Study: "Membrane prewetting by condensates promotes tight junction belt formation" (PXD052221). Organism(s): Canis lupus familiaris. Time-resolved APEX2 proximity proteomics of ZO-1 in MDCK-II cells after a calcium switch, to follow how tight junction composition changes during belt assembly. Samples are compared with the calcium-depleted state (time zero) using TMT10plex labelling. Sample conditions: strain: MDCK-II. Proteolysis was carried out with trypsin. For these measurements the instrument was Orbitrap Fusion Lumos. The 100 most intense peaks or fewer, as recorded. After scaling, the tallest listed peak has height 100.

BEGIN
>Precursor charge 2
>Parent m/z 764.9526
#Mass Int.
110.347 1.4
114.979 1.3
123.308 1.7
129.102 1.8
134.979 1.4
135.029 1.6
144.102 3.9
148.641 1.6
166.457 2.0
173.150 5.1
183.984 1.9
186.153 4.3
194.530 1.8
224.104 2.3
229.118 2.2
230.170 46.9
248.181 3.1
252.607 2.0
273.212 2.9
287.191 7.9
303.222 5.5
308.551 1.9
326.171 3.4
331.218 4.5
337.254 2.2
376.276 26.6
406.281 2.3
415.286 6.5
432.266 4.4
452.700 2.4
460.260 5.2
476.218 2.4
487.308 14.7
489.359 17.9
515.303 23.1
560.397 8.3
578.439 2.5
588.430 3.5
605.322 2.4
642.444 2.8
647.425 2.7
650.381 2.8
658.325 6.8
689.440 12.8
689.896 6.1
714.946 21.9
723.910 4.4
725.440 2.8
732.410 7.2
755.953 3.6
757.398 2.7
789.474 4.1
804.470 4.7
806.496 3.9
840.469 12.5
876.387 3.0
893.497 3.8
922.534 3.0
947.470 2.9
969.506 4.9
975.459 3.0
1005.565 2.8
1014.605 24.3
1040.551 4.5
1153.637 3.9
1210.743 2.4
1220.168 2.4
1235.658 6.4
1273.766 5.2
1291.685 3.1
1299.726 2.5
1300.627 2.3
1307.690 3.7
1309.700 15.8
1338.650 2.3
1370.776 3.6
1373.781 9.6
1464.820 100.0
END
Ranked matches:
1) [+229.1629]-GK[+100.0160]PLDEALK[+229.1629] | 90%
Precursor mass error: -0.5 ppm
Cleavages seen: 7 of 8
Order taken from the database: P3-L4
Assignments: [(230.170, "intact tag"), (376.276, "y1"), (1014.605, "y7"), (515.303, "b2"), (489.359, "y2"), (487.308, "a2"), (689.440, "y4"), (840.469, "b5"), (560.397, "y3"), (287.191, "b1"), (969.506, "b6"), (804.470, "y5"), (1040.551, "b7"), (1153.637, "b8"), (755.953, "p-H2O++"), (326.171, "int. PLD"), (725.440, "b4")]